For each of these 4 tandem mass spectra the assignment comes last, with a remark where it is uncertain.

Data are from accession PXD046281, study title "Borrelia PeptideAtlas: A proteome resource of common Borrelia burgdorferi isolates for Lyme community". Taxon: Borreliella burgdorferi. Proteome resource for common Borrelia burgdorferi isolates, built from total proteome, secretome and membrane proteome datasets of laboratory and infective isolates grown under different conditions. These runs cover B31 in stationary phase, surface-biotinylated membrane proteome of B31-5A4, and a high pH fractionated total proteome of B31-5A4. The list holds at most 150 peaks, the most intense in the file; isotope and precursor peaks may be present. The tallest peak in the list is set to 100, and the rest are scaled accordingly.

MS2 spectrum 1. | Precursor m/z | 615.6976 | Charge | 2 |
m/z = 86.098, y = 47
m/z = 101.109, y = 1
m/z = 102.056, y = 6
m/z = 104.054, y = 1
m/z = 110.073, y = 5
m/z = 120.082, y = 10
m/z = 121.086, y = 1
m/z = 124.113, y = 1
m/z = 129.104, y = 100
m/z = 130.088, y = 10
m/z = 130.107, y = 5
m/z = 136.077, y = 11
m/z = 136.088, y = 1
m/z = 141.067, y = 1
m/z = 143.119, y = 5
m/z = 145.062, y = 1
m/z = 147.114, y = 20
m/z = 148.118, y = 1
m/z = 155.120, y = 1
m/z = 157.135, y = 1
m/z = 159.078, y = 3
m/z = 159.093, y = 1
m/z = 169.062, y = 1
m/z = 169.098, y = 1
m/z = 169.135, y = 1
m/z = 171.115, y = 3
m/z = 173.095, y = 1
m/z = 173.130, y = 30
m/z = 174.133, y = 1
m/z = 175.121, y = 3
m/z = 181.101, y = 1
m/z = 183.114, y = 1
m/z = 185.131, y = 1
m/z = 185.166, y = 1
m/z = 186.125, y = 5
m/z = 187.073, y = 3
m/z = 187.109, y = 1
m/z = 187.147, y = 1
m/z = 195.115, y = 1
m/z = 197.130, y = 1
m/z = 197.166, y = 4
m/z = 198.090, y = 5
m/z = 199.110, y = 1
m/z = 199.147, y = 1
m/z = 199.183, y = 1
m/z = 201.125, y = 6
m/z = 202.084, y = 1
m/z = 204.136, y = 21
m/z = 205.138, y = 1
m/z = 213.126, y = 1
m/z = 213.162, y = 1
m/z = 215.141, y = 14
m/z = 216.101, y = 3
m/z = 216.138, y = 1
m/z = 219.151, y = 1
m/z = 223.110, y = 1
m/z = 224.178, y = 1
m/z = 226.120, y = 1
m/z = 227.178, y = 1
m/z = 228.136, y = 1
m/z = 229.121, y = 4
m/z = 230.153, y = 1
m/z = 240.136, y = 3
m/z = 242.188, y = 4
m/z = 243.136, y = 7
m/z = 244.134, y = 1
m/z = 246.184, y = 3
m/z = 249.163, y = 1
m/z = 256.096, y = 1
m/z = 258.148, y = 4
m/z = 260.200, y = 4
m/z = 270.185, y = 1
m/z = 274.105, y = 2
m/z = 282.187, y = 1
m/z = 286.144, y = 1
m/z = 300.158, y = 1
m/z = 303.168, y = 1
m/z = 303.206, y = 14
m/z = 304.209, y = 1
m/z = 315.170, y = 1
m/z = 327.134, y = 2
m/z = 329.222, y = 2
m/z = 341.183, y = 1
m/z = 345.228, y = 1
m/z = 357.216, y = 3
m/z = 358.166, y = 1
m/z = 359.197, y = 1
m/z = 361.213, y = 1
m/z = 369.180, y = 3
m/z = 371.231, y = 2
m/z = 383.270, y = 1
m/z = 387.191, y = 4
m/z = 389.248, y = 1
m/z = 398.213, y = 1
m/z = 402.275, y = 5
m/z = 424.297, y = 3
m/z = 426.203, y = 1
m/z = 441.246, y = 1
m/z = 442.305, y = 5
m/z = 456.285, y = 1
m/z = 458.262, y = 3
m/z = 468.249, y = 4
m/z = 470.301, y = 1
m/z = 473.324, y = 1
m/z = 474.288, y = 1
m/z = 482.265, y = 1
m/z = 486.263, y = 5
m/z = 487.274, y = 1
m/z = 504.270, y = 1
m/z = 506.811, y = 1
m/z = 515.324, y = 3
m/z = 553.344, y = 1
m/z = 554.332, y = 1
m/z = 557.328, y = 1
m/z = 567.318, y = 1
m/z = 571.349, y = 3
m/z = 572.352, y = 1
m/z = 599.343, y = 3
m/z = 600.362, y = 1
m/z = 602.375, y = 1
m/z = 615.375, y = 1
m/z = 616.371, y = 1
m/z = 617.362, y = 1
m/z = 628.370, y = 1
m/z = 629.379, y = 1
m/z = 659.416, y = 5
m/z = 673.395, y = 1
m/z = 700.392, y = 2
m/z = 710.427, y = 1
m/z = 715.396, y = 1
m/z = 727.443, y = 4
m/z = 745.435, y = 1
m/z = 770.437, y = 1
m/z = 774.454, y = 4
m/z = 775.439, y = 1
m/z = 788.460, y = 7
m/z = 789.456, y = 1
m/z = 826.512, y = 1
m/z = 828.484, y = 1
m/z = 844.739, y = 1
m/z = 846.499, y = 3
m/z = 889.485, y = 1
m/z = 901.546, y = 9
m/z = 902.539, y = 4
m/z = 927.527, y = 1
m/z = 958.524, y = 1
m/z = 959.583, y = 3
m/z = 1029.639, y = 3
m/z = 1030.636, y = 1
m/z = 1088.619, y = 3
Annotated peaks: nothing assigned
Top candidate: unassigned

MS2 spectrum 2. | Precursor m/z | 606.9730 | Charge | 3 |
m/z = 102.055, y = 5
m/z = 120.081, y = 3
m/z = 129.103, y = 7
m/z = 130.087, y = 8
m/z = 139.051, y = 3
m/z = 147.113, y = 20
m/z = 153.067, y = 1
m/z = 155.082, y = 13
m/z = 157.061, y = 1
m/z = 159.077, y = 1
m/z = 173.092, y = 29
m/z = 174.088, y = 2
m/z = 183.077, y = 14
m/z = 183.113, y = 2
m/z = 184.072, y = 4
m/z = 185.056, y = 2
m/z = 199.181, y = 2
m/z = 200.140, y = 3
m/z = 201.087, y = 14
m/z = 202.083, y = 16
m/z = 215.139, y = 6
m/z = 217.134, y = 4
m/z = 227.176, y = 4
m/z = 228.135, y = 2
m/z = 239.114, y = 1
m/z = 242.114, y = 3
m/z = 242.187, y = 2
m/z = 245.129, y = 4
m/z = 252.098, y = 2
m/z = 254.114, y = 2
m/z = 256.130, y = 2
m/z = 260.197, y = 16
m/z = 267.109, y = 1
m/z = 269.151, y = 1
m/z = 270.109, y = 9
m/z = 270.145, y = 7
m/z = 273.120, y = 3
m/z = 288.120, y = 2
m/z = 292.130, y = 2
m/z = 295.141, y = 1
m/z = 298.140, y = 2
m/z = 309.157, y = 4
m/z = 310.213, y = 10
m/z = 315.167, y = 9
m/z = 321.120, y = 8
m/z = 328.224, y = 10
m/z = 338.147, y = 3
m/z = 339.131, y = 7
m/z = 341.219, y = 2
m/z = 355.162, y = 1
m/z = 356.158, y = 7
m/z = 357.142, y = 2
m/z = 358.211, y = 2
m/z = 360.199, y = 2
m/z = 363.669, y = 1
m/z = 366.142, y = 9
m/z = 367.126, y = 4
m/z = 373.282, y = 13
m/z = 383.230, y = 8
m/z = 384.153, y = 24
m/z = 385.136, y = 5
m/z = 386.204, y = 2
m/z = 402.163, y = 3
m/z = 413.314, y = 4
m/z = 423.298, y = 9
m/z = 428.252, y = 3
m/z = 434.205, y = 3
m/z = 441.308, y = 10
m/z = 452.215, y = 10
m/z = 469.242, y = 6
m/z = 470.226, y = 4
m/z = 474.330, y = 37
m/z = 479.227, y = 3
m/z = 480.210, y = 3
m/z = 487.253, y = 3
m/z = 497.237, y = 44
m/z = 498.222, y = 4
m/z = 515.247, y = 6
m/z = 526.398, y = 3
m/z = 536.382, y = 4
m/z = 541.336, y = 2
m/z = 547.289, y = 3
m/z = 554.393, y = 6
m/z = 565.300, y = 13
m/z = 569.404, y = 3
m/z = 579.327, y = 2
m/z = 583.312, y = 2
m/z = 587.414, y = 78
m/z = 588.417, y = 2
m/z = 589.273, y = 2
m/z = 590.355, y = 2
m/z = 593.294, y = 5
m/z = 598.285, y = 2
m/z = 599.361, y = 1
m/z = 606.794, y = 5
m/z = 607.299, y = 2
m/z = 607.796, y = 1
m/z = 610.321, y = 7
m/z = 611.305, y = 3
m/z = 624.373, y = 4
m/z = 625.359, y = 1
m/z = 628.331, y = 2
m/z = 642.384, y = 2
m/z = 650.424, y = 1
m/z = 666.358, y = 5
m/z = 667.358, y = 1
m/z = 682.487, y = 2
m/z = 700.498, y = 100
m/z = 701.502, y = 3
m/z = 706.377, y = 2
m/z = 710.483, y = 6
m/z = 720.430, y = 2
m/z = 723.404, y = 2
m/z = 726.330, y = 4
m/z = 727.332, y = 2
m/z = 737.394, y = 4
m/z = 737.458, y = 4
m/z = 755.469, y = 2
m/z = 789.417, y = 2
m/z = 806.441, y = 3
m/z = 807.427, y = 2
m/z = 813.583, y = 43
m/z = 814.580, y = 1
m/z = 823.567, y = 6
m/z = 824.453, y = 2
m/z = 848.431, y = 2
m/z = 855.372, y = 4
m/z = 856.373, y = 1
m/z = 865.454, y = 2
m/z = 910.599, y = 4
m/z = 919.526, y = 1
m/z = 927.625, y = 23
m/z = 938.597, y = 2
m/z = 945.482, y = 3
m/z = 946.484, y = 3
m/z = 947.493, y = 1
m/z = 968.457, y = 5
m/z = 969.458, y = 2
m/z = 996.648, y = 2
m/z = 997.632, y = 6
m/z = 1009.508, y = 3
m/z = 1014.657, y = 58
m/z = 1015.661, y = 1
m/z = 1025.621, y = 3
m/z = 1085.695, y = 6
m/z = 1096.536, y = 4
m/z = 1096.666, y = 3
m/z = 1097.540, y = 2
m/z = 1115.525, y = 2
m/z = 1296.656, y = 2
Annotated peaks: nothing assigned
Top candidate: no reliable match

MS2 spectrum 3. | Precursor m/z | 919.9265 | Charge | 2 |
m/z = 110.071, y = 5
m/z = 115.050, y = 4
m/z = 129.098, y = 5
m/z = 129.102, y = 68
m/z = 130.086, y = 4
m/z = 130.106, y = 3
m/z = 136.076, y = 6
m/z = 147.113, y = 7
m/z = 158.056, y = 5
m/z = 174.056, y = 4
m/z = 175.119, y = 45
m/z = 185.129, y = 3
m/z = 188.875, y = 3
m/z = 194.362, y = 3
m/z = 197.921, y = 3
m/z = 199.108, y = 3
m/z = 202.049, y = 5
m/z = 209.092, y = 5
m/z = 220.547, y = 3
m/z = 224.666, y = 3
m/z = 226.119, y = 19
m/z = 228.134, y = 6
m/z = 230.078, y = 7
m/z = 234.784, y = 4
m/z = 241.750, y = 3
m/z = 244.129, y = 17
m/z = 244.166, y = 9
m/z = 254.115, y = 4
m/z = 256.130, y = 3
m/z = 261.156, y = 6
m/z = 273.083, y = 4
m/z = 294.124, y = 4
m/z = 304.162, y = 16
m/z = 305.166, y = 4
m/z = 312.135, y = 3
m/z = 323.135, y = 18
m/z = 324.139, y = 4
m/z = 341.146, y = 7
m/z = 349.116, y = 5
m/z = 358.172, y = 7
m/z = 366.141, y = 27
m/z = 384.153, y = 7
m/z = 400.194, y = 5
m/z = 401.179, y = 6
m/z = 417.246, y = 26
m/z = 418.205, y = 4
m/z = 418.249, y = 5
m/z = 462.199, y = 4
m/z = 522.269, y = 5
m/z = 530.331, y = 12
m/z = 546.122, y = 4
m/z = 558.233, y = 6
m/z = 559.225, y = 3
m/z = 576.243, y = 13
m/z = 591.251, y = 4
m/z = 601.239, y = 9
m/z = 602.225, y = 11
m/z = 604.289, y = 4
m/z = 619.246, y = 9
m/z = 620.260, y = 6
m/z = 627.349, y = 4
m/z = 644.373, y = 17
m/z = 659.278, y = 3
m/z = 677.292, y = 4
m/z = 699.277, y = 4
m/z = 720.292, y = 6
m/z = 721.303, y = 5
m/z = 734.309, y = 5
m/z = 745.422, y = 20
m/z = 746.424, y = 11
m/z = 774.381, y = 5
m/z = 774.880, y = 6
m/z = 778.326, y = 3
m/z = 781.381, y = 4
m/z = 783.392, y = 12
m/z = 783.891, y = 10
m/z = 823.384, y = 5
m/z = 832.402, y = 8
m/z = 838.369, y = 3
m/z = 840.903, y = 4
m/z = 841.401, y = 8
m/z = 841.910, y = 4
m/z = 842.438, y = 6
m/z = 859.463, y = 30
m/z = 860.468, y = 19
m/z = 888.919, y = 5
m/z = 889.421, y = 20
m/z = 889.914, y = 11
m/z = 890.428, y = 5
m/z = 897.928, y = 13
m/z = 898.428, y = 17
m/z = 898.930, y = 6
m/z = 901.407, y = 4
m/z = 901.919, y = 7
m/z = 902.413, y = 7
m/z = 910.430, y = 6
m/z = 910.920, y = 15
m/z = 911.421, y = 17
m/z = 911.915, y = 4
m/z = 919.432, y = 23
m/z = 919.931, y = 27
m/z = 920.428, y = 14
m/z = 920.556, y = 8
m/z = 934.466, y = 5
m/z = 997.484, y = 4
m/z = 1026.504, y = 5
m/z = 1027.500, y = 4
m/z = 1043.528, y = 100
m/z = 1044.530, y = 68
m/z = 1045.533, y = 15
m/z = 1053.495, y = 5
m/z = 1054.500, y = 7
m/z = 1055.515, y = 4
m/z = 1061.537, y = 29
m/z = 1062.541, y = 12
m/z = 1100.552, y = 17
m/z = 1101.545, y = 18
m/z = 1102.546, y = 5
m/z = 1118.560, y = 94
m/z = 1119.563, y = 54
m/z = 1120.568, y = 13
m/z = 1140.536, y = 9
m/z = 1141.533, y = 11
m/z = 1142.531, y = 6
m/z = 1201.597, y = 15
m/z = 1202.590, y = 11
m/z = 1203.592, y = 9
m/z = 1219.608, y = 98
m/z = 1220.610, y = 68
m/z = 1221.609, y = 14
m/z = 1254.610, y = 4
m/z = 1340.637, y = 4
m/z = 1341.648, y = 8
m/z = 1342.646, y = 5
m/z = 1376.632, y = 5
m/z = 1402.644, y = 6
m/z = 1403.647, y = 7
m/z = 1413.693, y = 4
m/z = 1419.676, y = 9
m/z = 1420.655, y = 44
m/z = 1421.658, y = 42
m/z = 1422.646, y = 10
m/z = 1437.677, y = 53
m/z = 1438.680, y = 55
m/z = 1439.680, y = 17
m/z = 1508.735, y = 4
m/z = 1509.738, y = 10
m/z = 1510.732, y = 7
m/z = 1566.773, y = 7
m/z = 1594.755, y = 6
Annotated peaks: 175.12 = y1, 304.16 = y2, 418.21 = y3, 644.37 = y5, 745.42 = y6, 400.19 = y3-H2O, 627.35 = y5-NH3, 832.40 = y14-H2O 2+, 1403.65 = b12-H2O, 910.92 = parent-H2O 2+, 919.93 = parent 2+, 305.17 = y2 M+1, 746.42 = y6 M+1, 911.42 = parent-H2O 2+ M+1, 911.92 = parent-H2O 2+ M+2, 920.43 = parent 2+ M+1
Top candidate: (ac)-DDKADNS(ph)LLTLLNQ(deam)R
Certainty: fairly high, 95%
Other possibilities: none close

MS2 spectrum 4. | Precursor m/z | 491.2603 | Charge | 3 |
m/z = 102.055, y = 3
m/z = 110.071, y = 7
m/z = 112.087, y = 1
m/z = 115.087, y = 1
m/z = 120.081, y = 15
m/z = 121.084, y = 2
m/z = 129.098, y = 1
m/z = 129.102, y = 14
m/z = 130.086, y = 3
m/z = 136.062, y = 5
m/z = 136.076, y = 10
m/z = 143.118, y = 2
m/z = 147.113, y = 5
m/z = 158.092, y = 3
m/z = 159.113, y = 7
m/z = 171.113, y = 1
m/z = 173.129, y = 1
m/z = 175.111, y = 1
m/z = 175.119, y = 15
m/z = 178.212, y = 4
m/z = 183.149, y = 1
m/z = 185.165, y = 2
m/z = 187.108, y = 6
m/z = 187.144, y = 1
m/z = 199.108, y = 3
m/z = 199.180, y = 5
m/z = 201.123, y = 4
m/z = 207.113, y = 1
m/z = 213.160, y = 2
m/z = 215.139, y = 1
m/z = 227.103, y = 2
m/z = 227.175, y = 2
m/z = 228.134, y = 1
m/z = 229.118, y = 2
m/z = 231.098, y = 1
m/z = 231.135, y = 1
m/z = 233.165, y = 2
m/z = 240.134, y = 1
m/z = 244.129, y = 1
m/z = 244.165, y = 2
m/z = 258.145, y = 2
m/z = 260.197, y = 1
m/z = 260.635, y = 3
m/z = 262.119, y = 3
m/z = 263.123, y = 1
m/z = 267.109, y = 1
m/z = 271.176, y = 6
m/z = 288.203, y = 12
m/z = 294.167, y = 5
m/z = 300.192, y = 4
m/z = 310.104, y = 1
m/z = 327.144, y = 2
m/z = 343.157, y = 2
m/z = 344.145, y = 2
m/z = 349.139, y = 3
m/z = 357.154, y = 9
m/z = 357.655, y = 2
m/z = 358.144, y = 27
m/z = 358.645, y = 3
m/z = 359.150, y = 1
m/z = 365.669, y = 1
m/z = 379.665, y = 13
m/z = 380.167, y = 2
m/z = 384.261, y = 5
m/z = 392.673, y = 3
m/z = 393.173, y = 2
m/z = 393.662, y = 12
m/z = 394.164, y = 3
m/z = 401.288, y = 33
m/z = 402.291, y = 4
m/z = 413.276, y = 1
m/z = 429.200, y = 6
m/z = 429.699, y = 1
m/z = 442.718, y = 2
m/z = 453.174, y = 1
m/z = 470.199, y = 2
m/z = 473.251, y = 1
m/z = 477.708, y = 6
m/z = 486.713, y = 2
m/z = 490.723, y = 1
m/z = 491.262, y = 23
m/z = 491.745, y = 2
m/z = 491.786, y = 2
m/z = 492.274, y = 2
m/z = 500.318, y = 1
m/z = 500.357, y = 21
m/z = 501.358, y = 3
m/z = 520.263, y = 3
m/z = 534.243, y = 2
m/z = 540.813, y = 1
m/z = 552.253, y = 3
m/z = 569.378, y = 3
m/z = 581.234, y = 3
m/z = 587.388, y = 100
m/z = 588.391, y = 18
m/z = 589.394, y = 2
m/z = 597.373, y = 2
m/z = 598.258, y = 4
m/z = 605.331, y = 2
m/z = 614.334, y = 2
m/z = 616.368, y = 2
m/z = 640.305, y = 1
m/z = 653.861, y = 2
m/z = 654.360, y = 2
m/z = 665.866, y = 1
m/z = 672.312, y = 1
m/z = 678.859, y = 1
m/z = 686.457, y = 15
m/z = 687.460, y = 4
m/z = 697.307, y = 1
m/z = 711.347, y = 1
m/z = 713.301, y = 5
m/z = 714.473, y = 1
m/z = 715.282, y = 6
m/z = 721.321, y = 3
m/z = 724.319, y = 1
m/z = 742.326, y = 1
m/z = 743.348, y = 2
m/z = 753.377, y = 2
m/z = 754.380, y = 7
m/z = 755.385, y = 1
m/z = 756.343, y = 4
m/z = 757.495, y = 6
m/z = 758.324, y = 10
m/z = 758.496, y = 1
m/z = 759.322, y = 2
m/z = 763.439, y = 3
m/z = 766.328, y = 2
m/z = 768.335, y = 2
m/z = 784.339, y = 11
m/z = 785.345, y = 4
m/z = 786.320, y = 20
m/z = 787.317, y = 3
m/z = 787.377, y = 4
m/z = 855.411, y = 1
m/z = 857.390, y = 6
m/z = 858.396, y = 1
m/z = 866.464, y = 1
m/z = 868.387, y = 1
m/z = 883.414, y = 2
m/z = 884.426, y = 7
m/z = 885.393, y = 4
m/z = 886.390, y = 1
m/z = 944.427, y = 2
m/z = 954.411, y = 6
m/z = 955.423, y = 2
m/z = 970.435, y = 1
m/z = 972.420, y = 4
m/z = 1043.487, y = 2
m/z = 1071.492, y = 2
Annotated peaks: 175.12 = y1, 288.20 = y2, 401.29 = y3, 500.36 = y4, 258.15 = b2, 486.71 = b8 2+, 158.09 = y1-NH3, 271.18 = y2-NH3, 384.26 = y3-NH3, 240.13 = b2-H2O, 477.71 = b8-H2O 2+, 491.26 = parent 3+, 429.20 = EADL internal, 102.06 = immonium E, 112.09 = immonium R-NH3, 136.08 = immonium Y, 402.29 = y3 M+1, 501.36 = y4 M+1
Top candidate: KEADLY(ph)TAVLIR
Certainty: high, 98%
Other possibilities: none close